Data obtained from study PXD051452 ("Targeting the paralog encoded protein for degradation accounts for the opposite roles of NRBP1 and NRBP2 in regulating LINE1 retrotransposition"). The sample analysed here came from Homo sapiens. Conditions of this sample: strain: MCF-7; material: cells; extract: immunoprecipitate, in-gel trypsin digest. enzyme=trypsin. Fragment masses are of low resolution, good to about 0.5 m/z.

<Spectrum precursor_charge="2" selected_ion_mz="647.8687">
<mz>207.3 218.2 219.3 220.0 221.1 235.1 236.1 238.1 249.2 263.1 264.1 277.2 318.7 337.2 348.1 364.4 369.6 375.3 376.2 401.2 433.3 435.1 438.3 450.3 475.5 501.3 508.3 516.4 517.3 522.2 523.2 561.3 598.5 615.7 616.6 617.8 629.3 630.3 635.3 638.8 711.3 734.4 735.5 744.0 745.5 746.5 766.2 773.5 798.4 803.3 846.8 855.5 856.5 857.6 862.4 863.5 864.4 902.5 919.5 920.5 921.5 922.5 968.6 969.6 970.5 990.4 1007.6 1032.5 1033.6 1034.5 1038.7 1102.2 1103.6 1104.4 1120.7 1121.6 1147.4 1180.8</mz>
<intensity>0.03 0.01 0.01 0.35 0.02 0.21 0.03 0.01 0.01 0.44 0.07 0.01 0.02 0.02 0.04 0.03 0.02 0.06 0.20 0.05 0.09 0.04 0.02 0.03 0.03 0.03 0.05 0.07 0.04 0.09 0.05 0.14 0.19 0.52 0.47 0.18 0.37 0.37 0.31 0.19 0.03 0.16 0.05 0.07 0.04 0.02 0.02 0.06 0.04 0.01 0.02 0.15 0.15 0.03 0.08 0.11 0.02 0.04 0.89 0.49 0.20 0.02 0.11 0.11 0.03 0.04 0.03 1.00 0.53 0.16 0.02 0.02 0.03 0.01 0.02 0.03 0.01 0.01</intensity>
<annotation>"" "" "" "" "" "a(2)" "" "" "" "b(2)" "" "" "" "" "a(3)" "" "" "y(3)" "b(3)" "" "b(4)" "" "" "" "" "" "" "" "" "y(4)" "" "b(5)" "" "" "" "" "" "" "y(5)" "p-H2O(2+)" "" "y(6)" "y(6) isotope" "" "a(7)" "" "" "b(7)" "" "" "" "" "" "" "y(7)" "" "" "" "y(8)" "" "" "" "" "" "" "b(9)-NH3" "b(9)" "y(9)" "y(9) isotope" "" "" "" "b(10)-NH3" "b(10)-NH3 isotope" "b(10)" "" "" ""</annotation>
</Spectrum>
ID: (+26.02)-VHIGQVIM(+15.99)SIR (confidence 0.75)